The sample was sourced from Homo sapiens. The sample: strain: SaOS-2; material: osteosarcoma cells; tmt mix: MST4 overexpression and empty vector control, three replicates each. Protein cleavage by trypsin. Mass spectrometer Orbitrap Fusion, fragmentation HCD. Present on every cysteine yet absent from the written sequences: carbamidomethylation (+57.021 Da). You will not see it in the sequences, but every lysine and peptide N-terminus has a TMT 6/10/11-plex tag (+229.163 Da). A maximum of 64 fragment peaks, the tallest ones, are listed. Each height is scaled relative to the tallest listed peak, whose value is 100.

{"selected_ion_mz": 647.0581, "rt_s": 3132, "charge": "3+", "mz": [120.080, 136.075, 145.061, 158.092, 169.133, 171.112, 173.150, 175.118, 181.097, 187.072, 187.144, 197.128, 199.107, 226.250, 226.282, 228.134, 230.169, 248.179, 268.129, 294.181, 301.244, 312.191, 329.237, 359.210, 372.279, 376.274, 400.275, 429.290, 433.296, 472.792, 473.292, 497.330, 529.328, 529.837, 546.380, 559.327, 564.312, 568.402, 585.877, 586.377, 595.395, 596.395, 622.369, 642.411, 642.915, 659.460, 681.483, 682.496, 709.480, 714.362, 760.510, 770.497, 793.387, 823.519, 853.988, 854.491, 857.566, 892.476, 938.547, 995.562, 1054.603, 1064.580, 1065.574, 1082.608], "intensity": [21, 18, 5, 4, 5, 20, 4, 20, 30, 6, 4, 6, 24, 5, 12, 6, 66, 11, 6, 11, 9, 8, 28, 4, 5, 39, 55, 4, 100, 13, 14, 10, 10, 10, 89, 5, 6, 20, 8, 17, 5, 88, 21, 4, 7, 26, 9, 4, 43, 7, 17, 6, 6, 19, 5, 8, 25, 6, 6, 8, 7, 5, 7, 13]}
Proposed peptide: VAPVINN[+0.9840]GSPTILGK (0.98)
Elemental formula: C82[13C]8H153N19[15N]2O25
Share of listed intensity explained: 74%
Backbone bonds with an ion: 14 of 14
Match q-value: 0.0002
Protein: Metastasis-associated protein MTA1 (MTA1, Q13330)
Observed mass: 1938.152 Da
Explained peaks: 145.061 -> int GS, 169.133 -> int PV-CO, 171.112 -> int LG, 181.097 -> int PT-H2O, 197.128 -> int PV, 199.107 -> int PT, 228.134 -> int IN, 230.169 -> tag ion, 294.181 -> int PTI-H2O, 301.244 -> a1+, 312.191 -> int PTI, 329.237 -> b1+, 372.279 -> a2+, 376.274 -> y1+, 400.275 -> b2+, 429.290 -> y6++, 433.296 -> y2+, 497.330 -> b3+, 546.380 -> y3+, 568.402 -> a4+, 596.395 -> b4+, 659.460 -> y4+, 681.483 -> a5+, 709.480 -> b5+, 760.510 -> y5+, 823.519 -> b6+, 857.566 -> y6+, 938.547 -> b7+, 995.562 -> b8+, 1054.603 -> a9+, 1064.580 -> b9-H2O+, 1065.574 -> b9-NH3+, 1082.608 -> b9+